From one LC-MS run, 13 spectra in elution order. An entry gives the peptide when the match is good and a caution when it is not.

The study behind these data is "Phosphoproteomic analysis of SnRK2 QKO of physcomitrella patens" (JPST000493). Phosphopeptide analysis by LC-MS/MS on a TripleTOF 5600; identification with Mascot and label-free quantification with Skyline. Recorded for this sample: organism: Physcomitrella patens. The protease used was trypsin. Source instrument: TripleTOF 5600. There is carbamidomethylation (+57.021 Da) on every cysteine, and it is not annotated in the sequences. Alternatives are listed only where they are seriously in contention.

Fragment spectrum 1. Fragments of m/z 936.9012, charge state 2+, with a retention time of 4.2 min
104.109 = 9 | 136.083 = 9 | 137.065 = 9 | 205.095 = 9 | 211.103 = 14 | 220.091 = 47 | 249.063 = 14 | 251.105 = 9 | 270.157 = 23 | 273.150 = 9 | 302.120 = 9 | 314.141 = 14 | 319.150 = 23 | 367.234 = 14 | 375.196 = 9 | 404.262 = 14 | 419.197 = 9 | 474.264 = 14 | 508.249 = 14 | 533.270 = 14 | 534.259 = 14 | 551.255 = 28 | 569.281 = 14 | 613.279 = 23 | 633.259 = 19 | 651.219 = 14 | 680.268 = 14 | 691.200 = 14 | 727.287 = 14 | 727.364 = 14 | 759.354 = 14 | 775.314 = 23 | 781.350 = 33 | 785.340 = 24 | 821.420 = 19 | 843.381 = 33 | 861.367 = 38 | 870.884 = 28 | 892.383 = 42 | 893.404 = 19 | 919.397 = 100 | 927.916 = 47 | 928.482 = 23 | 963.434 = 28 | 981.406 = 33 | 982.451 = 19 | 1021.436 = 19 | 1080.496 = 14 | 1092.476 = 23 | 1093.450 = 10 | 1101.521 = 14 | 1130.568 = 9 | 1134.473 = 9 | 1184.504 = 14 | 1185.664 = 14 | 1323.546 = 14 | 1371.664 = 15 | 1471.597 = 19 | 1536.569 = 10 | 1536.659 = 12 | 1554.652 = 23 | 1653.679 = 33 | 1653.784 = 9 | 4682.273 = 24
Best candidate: DWTGEGFVAETETMVSN
Confidence: 90%
Lower-ranked matches: none
Mods: none; Matched intensity: 32%; Measured neutral mass: 1871.788 Da
Peak identities: 220.091 is y2, 302.120 is b2, 419.197 is TMVS internal, 551.255 is y5, 775.314 is b7-H2O, 781.350 is y7, 892.383 is b8, 927.916 is p-H2O²⁺, 963.434 is b9, 981.406 is y9, 1080.496 is y10, 1092.476 is b10, 1536.659 is b14-H2O, 1554.652 is b14, 1653.679 is b15

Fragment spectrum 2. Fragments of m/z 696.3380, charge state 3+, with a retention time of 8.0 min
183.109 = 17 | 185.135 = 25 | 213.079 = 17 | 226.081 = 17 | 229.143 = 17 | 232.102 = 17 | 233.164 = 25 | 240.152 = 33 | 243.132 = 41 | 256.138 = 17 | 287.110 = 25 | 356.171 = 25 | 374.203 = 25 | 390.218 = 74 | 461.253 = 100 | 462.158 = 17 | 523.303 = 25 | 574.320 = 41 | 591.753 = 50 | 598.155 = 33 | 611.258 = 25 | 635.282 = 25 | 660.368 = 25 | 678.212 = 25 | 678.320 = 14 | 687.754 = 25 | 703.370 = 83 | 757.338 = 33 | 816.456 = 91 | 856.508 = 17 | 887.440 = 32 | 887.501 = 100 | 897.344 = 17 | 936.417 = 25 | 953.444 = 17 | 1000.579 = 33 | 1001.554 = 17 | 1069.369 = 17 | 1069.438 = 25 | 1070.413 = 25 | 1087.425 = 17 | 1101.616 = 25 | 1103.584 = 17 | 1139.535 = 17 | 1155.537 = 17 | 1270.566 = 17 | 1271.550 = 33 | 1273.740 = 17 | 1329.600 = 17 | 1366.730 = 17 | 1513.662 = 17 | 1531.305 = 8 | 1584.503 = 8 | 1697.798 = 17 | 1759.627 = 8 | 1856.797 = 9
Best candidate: S(ph)SSGLSSQTATLALEIASQR
Confidence: 30%
Lower-ranked matches: SSSGLS(ph)SQTATLALEIASQR (15%); SS(ph)SGLSSQTATLALEIASQR (15%); SSS(ph)GLSSQTATLALEIASQR (15%)
Same sequence; the site is what is uncertain.
Measured neutral mass: 2085.992 Da
Peak identities, assuming the first: 461.253 is y4, 574.320 is y5, 703.370 is y6, 816.456 is y7, 887.501 is y8, 897.344 is b9-H2O, 1000.579 is y9, 1069.438 is b11-H2O, 1070.413 is b11-NH3, 1087.425 is b11, 1101.616 is y10, 1271.550 is b13, 1513.662 is b15, 1697.798 is b17

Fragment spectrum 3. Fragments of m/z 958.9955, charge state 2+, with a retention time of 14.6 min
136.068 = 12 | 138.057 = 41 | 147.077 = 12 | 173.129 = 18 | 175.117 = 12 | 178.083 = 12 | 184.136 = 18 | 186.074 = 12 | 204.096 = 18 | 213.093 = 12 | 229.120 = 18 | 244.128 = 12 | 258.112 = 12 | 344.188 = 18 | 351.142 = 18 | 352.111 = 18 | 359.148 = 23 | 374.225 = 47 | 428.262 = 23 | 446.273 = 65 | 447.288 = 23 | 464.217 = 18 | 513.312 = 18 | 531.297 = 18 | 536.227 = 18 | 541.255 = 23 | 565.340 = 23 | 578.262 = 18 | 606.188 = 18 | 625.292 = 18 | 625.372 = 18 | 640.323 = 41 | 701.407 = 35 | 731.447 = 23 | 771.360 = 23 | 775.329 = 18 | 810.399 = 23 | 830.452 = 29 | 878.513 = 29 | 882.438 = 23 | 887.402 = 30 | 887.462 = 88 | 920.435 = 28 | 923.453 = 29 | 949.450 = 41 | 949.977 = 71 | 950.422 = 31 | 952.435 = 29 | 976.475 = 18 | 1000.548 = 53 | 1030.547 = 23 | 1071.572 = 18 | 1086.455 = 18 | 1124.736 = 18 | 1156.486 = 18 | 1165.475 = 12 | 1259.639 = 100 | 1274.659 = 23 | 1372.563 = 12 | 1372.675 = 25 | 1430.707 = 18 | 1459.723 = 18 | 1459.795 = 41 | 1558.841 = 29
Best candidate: DSGVVTVSTAIGEGLENLR
Confidence: 99%
Lower-ranked matches: none
Mods: none; Matched intensity: 35%; Measured neutral mass: 1915.976 Da
Peak identities: 175.117 is y1, 531.297 is y4, 541.255 is b6-H2O, 640.323 is b7-H2O, 701.407 is y6, 830.452 is y7, 887.462 is y8, 949.977 is p-H2O²⁺, 1000.548 is y9, 1030.547 is b11, 1071.572 is y10, 1259.639 is y12, 1459.795 is y14, 1558.841 is y15

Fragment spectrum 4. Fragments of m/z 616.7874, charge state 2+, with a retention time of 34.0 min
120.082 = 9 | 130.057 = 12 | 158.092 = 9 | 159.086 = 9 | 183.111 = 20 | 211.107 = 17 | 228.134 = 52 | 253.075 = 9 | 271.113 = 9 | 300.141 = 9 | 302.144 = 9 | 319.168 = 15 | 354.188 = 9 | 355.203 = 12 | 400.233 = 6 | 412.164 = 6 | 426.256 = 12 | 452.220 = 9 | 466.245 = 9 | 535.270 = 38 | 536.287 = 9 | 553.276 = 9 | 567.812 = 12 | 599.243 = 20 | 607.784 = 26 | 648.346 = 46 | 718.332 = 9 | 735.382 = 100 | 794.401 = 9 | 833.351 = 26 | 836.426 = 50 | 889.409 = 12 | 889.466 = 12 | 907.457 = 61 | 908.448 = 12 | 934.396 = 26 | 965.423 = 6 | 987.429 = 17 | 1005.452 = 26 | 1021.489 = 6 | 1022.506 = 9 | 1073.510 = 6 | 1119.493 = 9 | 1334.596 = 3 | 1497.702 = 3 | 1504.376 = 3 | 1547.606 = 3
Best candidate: LNATSLS(ph)FGSR
Confidence: 95%
Lower-ranked matches: none
Mods: phosphorylation on S7; Matched intensity: 69%; Measured neutral mass: 1231.560 Da
Peak identities: 120.082 is Imm-F, 158.092 is y1-NH3, 211.107 is b2-NH3, 228.134 is b2, 302.144 is y3-NH3, 319.168 is y3, 466.245 is y4, 535.270 is y5-H3PO4, 607.784 is p-H2O²⁺, 648.346 is y6-H3PO4, 735.382 is y7-H3PO4, 833.351 is y7, 836.426 is y8-H3PO4, 907.457 is y9-H3PO4, 934.396 is y8, 987.429 is y9-H2O, 1005.452 is y9, 1021.489 is y10-H3PO4, 1119.493 is y10

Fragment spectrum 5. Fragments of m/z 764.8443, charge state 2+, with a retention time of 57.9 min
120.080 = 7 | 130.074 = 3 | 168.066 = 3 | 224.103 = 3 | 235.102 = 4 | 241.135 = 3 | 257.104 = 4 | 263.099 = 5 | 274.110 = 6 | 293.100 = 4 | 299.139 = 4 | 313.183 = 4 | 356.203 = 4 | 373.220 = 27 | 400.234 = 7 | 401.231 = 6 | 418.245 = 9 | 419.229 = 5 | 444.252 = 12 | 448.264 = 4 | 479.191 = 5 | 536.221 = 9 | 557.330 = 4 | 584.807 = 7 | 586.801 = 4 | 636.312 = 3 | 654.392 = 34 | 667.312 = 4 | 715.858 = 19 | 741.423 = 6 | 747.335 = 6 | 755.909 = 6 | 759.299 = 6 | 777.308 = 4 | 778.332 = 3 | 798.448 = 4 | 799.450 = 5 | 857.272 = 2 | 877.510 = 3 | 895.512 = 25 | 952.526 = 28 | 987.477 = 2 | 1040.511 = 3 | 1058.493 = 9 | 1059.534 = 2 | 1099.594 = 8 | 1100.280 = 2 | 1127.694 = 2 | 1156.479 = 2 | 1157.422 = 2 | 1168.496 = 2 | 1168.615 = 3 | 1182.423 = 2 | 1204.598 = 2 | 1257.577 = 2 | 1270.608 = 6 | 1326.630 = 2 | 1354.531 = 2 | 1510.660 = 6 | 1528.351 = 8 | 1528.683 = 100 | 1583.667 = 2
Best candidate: FDS(ph)FGPGSPLAPTR
Confidence: 99%
Lower-ranked matches: none
Mods: phosphorylation on S3; Matched intensity: 68%; Measured neutral mass: 1527.674 Da
Peak identities: 120.080 is Imm-F, 263.099 is b2, 373.220 is y3, 444.252 is y4, 479.191 is b4-H3PO4, 536.221 is b5-H3PO4, 557.330 is y5, 584.807 is y12-H3PO4²⁺, 654.392 is y6, 715.858 is p-H3PO4²⁺, 741.423 is y7, 777.308 is b8-H3PO4, 798.448 is y8, 857.272 is b8-H2O, 895.512 is y9, 952.526 is y10, 1058.493 is b11-H3PO4, 1099.594 is y11, 1156.479 is b11, 1168.615 is y12-H3PO4, 1528.683 is p

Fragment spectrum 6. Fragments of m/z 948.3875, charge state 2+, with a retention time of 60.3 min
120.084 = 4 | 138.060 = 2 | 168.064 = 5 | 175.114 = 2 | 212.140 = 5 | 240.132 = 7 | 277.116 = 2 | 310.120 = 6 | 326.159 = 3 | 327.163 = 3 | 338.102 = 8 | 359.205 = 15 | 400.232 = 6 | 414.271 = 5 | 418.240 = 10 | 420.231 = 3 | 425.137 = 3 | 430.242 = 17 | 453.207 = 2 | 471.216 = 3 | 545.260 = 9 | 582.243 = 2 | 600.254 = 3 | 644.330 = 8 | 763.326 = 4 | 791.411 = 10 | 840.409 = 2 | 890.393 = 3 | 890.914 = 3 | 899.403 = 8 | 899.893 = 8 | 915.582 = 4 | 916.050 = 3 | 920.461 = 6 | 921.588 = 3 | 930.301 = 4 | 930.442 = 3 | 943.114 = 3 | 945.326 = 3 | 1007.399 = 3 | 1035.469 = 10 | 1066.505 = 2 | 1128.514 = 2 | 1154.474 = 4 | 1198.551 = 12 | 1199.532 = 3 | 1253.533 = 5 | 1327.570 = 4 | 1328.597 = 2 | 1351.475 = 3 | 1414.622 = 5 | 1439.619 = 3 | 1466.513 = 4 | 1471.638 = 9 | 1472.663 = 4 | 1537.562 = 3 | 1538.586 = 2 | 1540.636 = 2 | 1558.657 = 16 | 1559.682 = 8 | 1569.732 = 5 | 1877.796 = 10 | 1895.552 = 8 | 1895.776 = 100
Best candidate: S(ph)GISGSEYDEFVDAPSR
Confidence: 99%
Lower-ranked matches: none
Mods: phosphorylation on S1; Matched intensity: 43%; Measured neutral mass: 1894.760 Da
Peak identities: 240.132 is b3-H3PO4, 277.116 is EF internal, 310.120 is a3, 327.163 is b4-H3PO4, 359.205 is y3, 425.137 is b4, 430.242 is y4, 471.216 is b6-H3PO4, 545.260 is y5, 600.254 is b7-H3PO4, 644.330 is y6, 763.326 is b8-H3PO4, 791.411 is y7, 899.403 is p-H3PO4²⁺, 920.461 is y8, 1007.399 is b10-H3PO4, 1035.469 is y9, 1154.474 is b11-H3PO4, 1198.551 is y10, 1253.533 is b12-H3PO4, 1327.570 is y11, 1414.622 is y12, 1439.619 is b14-H3PO4, 1466.513 is b13, 1471.638 is y13, 1537.562 is b14, 1540.636 is y14-H2O, 1558.657 is y14

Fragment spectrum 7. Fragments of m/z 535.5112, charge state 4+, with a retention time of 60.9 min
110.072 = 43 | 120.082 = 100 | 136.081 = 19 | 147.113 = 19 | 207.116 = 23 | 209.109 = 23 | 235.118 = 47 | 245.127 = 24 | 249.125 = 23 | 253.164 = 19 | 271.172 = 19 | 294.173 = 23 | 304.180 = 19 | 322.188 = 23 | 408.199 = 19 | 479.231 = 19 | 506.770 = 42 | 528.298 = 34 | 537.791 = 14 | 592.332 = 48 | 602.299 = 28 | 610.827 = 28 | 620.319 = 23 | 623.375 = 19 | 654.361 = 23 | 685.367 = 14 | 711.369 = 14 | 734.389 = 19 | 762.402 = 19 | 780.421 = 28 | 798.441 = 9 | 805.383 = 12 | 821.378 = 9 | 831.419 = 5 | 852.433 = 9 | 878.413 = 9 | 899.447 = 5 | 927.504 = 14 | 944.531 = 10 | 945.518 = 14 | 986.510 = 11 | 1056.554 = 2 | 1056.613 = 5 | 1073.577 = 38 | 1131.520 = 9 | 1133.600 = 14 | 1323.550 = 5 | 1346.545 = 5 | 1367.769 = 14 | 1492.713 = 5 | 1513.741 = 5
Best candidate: LAHSAS(ph)ANSFEFLRPHFK
Confidence: 50%
Lower-ranked matches: LAHS(ph)ASANSFEFLRPHFK (40%)
Same sequence; the site is what is uncertain.
Measured neutral mass: 2138.016 Da
Peak identities, assuming the first: 110.072 is Imm-H, 120.082 is Imm-F, 147.113 is y1, 304.180 is b3-H2O, 322.188 is b3, 528.298 is y4, 610.827 is y9²⁺, 620.319 is b7-H3PO4, 654.361 is y10²⁺, 711.369 is y11²⁺, 821.378 is b9-H3PO4, 927.504 is y7-NH3, 944.531 is y7, 1056.554 is y8-NH3, 1073.577 is y8, 1513.741 is b14-H3PO4

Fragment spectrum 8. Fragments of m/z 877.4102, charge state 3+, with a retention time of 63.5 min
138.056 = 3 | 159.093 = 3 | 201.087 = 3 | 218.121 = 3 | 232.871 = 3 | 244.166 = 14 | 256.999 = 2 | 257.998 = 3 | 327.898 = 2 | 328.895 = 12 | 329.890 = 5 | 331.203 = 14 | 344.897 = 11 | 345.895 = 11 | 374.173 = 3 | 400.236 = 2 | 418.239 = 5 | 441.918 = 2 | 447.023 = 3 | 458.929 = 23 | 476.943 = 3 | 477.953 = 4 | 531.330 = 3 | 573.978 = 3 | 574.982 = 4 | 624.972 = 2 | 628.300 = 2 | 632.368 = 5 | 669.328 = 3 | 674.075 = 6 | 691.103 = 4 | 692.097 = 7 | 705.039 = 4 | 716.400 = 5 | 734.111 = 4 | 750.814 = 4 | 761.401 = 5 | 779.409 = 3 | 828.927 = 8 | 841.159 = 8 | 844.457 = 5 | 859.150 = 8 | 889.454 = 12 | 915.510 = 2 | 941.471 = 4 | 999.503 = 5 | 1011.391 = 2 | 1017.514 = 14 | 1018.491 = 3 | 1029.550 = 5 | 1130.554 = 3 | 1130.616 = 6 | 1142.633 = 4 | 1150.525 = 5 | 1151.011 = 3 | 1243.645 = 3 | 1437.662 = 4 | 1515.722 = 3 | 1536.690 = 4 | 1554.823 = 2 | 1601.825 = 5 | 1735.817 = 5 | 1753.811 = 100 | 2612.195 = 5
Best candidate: KTSFSHSSS(ph)PSTWLQQETSISPK
Confidence: 25%
Lower-ranked matches: KTSFS(ph)HSSSPSTWLQQETSISPK (20%); KTSFSHS(ph)SSPSTWLQQETSISPK (15%); KTS(ph)FSHSSSPSTWLQQETSISPK (10%)
Same sequence; the site is what is uncertain.
Measured neutral mass: 2629.209 Da
Peak identities, assuming the first: 159.093 is b3²⁺, 244.166 is y2, 331.203 is y3, 632.368 is y6, 750.814 is b13²⁺, 761.401 is y7, 889.454 is y8, 999.503 is y9-H2O, 1011.391 is b9-H2O, 1017.514 is y9, 1130.616 is y10, 1150.525 is b20²⁺, 1515.722 is b14-H3PO4, 1601.825 is y14

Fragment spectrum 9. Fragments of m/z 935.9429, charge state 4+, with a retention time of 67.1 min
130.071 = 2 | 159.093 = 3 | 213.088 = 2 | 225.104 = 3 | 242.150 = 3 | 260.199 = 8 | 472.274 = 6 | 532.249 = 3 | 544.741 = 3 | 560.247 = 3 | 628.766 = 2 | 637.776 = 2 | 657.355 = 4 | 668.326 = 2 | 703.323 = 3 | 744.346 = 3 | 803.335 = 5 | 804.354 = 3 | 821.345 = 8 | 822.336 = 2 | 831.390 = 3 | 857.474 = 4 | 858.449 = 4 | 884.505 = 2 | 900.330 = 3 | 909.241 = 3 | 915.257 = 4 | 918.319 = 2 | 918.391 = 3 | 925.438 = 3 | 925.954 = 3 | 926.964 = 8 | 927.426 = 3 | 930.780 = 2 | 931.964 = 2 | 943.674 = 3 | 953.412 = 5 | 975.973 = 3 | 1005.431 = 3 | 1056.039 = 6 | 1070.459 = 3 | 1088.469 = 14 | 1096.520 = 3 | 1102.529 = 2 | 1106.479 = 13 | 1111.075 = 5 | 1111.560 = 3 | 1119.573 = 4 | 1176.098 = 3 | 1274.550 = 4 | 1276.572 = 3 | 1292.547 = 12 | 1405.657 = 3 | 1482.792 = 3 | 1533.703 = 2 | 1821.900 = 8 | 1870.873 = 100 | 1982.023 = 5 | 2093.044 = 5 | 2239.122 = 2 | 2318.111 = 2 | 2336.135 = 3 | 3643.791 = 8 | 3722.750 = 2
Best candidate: TSFSHSSSPSTWLQQETSIS(ph)PKREDTVNAPDLK
Confidence: 55%
Lower-ranked matches: TSFSHSSSPSTWLQQETS(ph)ISPKREDTVNAPDLK (20%); TSFSHSSSPSTWLQQET(ph)SISPKREDTVNAPDLK (15%)
Same sequence; the site is what is uncertain.
Measured neutral mass: 3739.742 Da
Peak identities, assuming the first: 159.093 is Imm-W, 260.199 is y2, 472.274 is y4, 532.249 is a5, 544.741 is b11-H2O²⁺, 560.247 is b5, 637.776 is b12-H2O²⁺, 657.355 is y6, 703.323 is b13²⁺, 803.335 is b8-H2O, 821.345 is b8, 831.390 is b15²⁺, 857.474 is y8, 918.391 is b9, 975.973 is y17²⁺, 1005.431 is b10, 1088.469 is b11-H2O, 1106.479 is b11, 1119.573 is y20-H3PO4²⁺, 1176.098 is y21-H3PO4²⁺, 1274.550 is b12-H2O, 1292.547 is b12, 1405.657 is b13, 1482.792 is y13, 1533.703 is b14, 1870.873 is p²⁺, 1982.023 is y18-H3PO4, 2318.111 is y20-H2O, 2336.135 is y20

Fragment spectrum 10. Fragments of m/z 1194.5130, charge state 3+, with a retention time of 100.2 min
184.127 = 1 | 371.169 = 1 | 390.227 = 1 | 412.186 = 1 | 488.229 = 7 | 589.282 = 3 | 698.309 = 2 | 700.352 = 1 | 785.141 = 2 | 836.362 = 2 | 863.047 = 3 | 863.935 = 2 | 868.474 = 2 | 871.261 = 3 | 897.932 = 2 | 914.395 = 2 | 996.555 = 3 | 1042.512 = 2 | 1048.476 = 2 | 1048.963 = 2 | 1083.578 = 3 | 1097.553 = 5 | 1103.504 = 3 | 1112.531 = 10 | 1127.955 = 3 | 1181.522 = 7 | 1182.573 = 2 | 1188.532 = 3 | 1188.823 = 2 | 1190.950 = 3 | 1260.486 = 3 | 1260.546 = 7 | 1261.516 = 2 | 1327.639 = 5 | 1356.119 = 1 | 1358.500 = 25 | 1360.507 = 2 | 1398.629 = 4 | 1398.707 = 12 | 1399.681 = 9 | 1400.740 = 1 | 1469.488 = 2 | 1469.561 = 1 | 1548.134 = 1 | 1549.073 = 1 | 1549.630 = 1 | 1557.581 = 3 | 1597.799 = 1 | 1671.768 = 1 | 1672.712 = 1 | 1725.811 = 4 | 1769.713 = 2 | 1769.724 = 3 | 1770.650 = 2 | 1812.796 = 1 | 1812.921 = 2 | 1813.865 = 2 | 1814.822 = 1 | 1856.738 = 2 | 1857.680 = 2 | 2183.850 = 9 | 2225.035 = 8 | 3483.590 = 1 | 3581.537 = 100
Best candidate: VGTVKPNTAQSEDAPTESPDAQPSSSES(ph)DTPKDE
Confidence: 40%
Lower-ranked matches: VGTVKPNTAQSEDAPTESPDAQPSSS(ph)ESDTPKDE (20%); VGTVKPNTAQSEDAPTESPDAQPSS(ph)SESDTPKDE (15%); VGTVKPNTAQSEDAPTESPDAQPS(ph)SSESDTPKDE (10%)
Same sequence; the site is what is uncertain.
Measured neutral mass: 3580.517 Da
Peak identities, assuming the first: 390.227 is b8-H2O²⁺, 412.186 is PDAQ internal, 488.229 is y4, 589.282 is y5, 836.362 is y16-H3PO4²⁺, 868.474 is b9, 897.932 is b18-H2O²⁺, 996.555 is b10, 1048.476 is b21²⁺, 1083.578 is b11, 1103.504 is b22-H2O²⁺, 1112.531 is b22²⁺, 1127.955 is y21²⁺, 1188.532 is p-H2O³⁺, 1188.823 is p-NH3³⁺, 1260.546 is y12-H3PO4, 1327.639 is b13, 1356.119 is b27²⁺, 1358.500 is y12, 1398.707 is b14, 1557.581 is y14, 1725.811 is b17, 1856.738 is y17, 2183.850 is y20, 3581.537 is p

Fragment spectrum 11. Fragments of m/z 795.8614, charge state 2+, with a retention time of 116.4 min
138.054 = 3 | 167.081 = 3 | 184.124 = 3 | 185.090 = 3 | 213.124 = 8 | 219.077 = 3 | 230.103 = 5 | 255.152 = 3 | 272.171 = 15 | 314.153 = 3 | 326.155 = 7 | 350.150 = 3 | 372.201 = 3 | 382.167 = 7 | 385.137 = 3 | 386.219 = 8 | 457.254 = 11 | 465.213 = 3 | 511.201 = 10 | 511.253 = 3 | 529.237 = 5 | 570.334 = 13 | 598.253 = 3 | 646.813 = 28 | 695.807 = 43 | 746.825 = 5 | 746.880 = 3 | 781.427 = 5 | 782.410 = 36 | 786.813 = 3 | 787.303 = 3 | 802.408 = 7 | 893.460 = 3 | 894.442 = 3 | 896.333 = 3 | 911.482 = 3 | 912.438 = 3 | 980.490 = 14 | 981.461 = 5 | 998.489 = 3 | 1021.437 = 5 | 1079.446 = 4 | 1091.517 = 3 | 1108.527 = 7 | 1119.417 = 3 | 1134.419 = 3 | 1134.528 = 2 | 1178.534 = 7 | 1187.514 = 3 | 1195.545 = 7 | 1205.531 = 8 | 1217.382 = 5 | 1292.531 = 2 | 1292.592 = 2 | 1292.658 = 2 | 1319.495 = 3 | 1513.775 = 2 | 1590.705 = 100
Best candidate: LSPS(ph)QSEPDLANPR
Confidence: 60%
Lower-ranked matches: LSPSQS(ph)EPDLANPR (35%)
Same sequence; the site is what is uncertain.
Measured neutral mass: 1589.708 Da
Peak identities, assuming the first: 167.081 is SP-H2O internal, 185.090 is SP internal, 272.171 is y2, 386.219 is y3, 457.254 is y4, 511.253 is PDLAN internal, 570.334 is y5, 646.813 is y12-H3PO4²⁺, 695.807 is y12²⁺, 746.880 is p-H3PO4²⁺, 782.410 is y7, 893.460 is y8-H2O, 894.442 is y8-NH3, 980.490 is y9-H2O, 981.461 is y9-NH3, 998.489 is y9, 1108.527 is y10-H2O, 1187.514 is b11-H2O, 1205.531 is b11

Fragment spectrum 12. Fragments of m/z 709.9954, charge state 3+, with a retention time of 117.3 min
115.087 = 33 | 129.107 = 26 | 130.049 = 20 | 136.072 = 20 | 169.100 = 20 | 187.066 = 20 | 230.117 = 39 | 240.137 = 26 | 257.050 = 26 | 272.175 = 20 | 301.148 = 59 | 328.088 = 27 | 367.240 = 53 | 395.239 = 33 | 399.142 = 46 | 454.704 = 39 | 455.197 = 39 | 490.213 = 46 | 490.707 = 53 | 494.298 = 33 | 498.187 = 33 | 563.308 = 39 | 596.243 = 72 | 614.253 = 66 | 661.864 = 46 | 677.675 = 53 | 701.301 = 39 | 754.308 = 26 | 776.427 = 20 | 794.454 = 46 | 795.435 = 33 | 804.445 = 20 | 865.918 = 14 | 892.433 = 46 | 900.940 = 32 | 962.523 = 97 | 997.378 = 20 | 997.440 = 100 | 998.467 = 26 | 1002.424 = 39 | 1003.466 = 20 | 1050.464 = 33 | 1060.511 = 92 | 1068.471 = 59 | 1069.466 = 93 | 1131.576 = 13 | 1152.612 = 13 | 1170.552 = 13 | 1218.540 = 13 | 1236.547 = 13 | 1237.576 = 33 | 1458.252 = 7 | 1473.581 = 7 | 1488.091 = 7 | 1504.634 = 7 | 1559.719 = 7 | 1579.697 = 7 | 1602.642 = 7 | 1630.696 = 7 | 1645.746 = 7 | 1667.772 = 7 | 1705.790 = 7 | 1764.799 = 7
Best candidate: NSSHSTPQSAAPAPTPVVAAS(ph)A
Confidence: 90%
Lower-ranked matches: none
Mods: phosphorylation on S21; Matched intensity: 54%; Measured neutral mass: 2126.964 Da
Peak identities: 230.117 is y3-H3PO4, 257.050 is y2, 301.148 is y4-H3PO4, 328.088 is y3, 454.704 is b9-H2O²⁺, 455.197 is b9-NH3²⁺, 490.213 is b10-H2O²⁺, 490.707 is b10-NH3²⁺, 494.298 is PTPVV internal, 498.187 is y5, 596.243 is b6-H2O, 614.253 is b6, 794.454 is y9-H3PO4, 892.433 is y9, 900.940 is b19²⁺, 962.523 is y11-H3PO4, 997.440 is b10, 998.467 is y21-H2O²⁺, 1050.464 is b11-H2O, 1060.511 is y11, 1068.471 is b11, 1218.540 is b13-H2O, 1236.547 is b13

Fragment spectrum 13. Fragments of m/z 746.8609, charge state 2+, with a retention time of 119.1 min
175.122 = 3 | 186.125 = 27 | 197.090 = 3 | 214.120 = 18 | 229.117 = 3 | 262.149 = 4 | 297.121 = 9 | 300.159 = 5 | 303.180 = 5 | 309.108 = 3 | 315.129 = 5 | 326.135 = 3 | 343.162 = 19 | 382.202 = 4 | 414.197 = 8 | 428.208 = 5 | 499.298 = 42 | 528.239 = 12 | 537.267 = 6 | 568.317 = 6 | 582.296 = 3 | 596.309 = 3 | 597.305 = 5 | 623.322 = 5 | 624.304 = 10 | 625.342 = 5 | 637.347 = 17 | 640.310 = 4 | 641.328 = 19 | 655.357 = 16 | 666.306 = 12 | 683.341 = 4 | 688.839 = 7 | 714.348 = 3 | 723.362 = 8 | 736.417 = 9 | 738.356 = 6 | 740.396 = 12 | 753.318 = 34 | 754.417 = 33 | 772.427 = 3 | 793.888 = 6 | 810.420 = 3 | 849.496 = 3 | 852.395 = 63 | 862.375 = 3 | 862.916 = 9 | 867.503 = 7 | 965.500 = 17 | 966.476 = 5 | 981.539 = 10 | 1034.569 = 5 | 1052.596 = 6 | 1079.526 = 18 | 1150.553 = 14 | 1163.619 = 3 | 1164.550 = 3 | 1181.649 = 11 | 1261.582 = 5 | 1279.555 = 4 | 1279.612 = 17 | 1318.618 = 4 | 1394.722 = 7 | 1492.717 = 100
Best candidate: NVEANIVSS(ph)PVQR
Confidence: 99%
Lower-ranked matches: none
Mods: phosphorylation on S9; Matched intensity: 82%; Measured neutral mass: 1491.707 Da
Peak identities: 175.122 is y1, 186.125 is a2, 197.090 is b2-NH3, 214.120 is b2, 229.117 is VE internal, 297.121 is EAN-H2O internal, 300.159 is VEA internal, 303.180 is y2, 315.129 is EAN internal, 326.135 is b3-NH3, 343.162 is b3, 414.197 is b4, 499.298 is y4, 528.239 is b5, 568.317 is y5-H3PO4, 623.322 is b6-H2O, 624.304 is b6-NH3, 640.310 is y11²⁺, 641.328 is b6, 655.357 is y6-H3PO4, 666.306 is y5, 723.362 is b7-NH3, 738.356 is p-NH3²⁺, 740.396 is b7, 753.318 is y6, 754.417 is y7-H3PO4, 852.395 is y7, 867.503 is y8-H3PO4, 965.500 is y8, 981.539 is y9-H3PO4, 1052.596 is y10-H3PO4, 1079.526 is y9, 1150.553 is y10, 1181.649 is y11-H3PO4, 1261.582 is y11-H2O, 1279.612 is y11, 1318.618 is b12, 1492.717 is p